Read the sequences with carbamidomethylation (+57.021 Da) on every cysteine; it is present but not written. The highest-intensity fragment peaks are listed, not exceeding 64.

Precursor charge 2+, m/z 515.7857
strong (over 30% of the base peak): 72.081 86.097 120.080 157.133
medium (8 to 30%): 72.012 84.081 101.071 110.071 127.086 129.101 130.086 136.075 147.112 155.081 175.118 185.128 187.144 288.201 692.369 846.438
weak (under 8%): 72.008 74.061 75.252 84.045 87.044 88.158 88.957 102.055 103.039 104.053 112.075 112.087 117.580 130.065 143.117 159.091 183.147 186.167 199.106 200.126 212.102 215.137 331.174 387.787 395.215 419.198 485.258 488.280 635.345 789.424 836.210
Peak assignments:
84.05: E-H2O immonium
86.10: L/I immonium
102.06: E immonium
112.09: R-NH3 immonium
120.08: F immonium
127.09: int(GP-CO)
155.08: int(GP)
157.13: a2
175.12: y1
185.13: b2
212.10: int(GPG)
288.20: y2
395.22: y7++
488.28: y4
635.35: y5
692.37: y6
789.42: y7
846.44: y8
Putative peptide: AIGPGFAELR
Estimated confidence: 0.99
Modifications: none
Formula: C47H75N13O13
Share of listed intensity explained: 54%
Backbone bonds with an ion: 7 of 9
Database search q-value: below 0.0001
Observed mass: 1029.557 Da
Residues whose order the peaks leave open: A1-I2, A7-E8

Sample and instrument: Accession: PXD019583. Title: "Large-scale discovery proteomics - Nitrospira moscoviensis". Sample origin: Nitrospira moscoviensis. Conditions of this sample: run type: fraction series; strain: M-1; genome: NZ_CP011801.1; material: cells; medium: NOB mineral salts medium with nitrite; setting: membrane bioreactor, steady state; extract: soluble protein fraction, high pH reversed-phase fractionated; fraction: high pH fraction 6. The peptides result from digestion with trypsin. Spectra from Q Exactive.